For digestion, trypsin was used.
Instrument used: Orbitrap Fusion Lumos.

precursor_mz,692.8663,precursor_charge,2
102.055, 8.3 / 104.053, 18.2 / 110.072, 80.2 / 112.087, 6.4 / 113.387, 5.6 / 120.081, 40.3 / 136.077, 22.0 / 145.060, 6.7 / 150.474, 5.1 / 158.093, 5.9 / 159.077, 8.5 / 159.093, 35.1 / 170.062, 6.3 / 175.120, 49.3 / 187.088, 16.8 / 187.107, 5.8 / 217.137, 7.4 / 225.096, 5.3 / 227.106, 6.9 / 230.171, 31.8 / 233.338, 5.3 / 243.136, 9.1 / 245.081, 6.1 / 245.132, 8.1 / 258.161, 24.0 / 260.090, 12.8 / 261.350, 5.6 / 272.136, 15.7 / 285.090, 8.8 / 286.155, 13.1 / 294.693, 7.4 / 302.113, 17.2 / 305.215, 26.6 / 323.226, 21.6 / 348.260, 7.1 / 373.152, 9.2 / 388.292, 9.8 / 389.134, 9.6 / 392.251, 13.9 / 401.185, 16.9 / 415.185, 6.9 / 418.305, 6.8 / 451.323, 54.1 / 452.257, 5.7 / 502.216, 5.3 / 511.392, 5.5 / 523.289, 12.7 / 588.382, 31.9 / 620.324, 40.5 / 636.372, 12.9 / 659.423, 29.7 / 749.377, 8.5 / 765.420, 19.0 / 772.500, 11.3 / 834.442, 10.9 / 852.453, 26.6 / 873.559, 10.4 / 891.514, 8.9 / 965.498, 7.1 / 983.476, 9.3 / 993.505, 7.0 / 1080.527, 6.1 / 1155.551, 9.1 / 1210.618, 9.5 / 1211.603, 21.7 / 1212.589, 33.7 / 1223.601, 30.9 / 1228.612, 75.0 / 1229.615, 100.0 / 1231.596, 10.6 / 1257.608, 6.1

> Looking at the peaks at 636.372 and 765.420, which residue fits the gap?
Taking the difference yields 129.048, in agreement with glutamate (E), residue mass 129.043.

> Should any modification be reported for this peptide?
Yes, it is modified: a TMTpro tag on the N-terminus.

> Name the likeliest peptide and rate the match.
[TMTpro]-SMLESMLNR
Confidence: almost certain, 99%

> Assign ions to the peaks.
immonium E at 102.06, immonium M at 104.05, immonium R-NH3 at 112.09, y1-NH3 at 158.09, y1 at 175.12, y2-NH3 at 272.14, whole tag at 305.22, b1 at 392.25, b2 at 523.29, y5 at 620.32, b3 at 636.37, y6 at 749.38, b4 at 765.42, b5-H2O at 834.44, b5 at 852.45, y8 at 993.51, b8 at 1210.62

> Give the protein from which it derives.
Zinc finger MYM-type protein 3 (Zmym3, Q9JLM4), residues 1342 to 1350.

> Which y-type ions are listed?
y1, y5, y6 and y8.

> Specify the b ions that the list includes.
b1, b2, b3, b4, b5 and b8.

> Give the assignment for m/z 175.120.
m/z 175.120 corresponds to y1, i.e. the last residue (R), charge 1+.